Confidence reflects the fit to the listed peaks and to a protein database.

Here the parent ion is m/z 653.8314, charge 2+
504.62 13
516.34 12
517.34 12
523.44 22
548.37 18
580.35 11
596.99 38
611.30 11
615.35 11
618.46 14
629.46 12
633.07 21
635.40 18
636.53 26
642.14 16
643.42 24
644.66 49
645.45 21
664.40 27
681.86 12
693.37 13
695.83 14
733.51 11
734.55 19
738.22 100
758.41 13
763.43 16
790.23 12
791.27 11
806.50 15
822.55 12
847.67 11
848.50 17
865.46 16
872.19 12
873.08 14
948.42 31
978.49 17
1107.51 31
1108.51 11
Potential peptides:
1. NPFGQVFQNQK | secure, 99%
PTMs: none
Calculated monoisotopic mass: 1305.6466 Da
Mass error: +1.3 ppm
Intensity explained: 29%
Cleavages seen: 6 of 10
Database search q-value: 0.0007
Neutral mass: 1305.648 Da
Stretches of unproven order: G4-Q5, Q8-K11
Annotation:
y4 517.34
y9++ 548.37
y10++ 596.99
b6 643.42
parent-H2O++ 644.66
y5 664.40
y6 763.43
b7 790.23
y8 948.42

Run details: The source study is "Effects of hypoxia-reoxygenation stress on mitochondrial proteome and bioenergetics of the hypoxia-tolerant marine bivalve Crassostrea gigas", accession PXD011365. The sample was taken from Magallana gigas. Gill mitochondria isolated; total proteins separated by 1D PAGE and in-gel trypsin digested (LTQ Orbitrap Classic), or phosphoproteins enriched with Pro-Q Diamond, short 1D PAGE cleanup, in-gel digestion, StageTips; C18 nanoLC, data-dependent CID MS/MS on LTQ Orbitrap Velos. Recorded for this sample: material: gill mitochondria; extract: phosphoprotein-enriched mitochondrial proteins. The protease used was trypsin. Fragment masses are of low resolution, good to about 0.5 m/z.